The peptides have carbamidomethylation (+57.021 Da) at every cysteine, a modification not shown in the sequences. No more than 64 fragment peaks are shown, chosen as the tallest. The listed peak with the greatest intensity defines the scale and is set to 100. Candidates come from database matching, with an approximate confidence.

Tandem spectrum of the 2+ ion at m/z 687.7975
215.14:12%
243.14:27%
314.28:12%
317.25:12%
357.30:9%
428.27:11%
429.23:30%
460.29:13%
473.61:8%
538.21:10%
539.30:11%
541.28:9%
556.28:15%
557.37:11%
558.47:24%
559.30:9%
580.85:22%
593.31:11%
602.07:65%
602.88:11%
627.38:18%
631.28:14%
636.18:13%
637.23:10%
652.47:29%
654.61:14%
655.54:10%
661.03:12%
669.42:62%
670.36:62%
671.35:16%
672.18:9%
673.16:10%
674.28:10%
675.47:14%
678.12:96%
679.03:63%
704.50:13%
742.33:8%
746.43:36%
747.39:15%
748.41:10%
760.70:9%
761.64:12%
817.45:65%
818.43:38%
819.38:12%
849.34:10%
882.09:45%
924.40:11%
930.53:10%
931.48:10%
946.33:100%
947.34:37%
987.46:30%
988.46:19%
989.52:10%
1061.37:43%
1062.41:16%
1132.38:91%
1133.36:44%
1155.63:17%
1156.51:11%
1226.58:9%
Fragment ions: 946.33 y_7, 473.61 y_7++, 1061.37 y_8, 1132.38 y_9, 631.28 y_10++, 243.14 b_2, 429.23 b_4, 215.14 a_2, 849.34 y_6 or b_7, 947.34 y_7 M+1, 1062.41 y_8 M+1, 1133.36 y_9 M+1
Interpretation: IEADPYCTYDK (0.99)
Modifications: only the fixed ones | Error: -0.4 ppm | Explained intensity: 28% | Bonds covered: 4 of 10 | Measured neutral mass: 1373.580 Da

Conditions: Sample species: Magallana gigas. The sample: material: gill mitochondria; extract: phosphoprotein-enriched mitochondrial proteins. The digesting enzyme was trypsin. Expect fragment mass errors of up to 0.5 m/z.